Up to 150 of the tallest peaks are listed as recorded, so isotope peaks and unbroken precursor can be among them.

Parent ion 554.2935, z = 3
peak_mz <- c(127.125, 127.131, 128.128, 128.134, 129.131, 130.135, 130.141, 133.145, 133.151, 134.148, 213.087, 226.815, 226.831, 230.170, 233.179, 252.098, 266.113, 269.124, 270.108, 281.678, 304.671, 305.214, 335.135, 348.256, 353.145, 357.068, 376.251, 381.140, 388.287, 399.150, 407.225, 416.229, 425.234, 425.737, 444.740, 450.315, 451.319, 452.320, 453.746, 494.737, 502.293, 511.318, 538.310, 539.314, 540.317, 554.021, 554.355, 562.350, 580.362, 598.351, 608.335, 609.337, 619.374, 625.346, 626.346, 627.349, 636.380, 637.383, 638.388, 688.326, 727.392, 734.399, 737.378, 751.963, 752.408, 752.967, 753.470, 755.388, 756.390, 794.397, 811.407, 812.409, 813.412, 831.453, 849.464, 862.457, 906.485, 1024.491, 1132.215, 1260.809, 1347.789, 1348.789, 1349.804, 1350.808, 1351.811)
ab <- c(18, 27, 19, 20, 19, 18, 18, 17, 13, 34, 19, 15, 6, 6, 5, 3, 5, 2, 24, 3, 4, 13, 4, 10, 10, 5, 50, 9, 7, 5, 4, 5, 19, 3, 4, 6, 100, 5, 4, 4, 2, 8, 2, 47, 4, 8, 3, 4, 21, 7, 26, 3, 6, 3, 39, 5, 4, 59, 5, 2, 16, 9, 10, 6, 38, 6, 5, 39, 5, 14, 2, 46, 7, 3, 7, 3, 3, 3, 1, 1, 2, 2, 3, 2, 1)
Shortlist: {"(tmtpro)-AYSEGPDGEK(tmtpro)": 0.99}
Formula: C60[13C]14H115N13[15N]4O25; Precursor error: -0.9 ppm; Explained intensity: 85%; Measured neutral mass: 1659.859 Da; Residues the ladder does not order: none
Fragment matches: 451.319 [y1+ +K(tmtpro)], 580.362 [y2+ +E], 637.383 [y3+ +G], 752.408 [y4+ +D], 849.464 [y5+ +P], 425.234 [y5++], 906.485 [y6+ +G], 453.746 [y6++], 376.251 [b1+ +(tmtpro)-A], 539.314 [b2+ +Y], 626.346 [b3+ +S], 755.388 [b4+ +E], 812.409 [b5+ +G], 1024.491 [b7+ +PD], 562.350 [y2-H2O+], 281.678 [y2-H2O++], 619.374 [y3-H2O+], 734.399 [y4-H2O+], 831.453 [y5-H2O+], 416.229 [y5-H2O++], 444.740 [y6-H2O++], 608.335 [b3-H2O+], 737.378 [b4-H2O+], 794.397 [b5-H2O+], 348.256 [a1+], 511.318 [a2+], 598.351 [a3+], 727.392 [a4+], 213.087 [PD internal], 270.108 [GPD internal], 399.150 [EGPD internal], 305.214 [intact tag], 127.125 [reporter ion], 127.131 [reporter ion], 128.128 [reporter ion], 128.134 [reporter ion], 129.131 [reporter ion], 130.135 [reporter ion], 130.141 [reporter ion], 133.145 [reporter ion], 133.151 [reporter ion], 134.148 [reporter ion], 425.737 [y5++ 13C], 452.320 [y1+ 13C], 540.317 [b2+ 13C], 609.337 [b3-H2O+ 13C], 627.349 [b3+ 13C], 638.388 [y3+ 13C], 756.390 [b4+ 13C], 813.412 [b5+ 13C]

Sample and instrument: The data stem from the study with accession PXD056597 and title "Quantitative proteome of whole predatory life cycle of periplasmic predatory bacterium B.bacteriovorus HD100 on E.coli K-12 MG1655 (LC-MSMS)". Derived from Bdellovibrio bacteriovorus HD100. Cleaved with trypsin. Spectra from Orbitrap Fusion Lumos.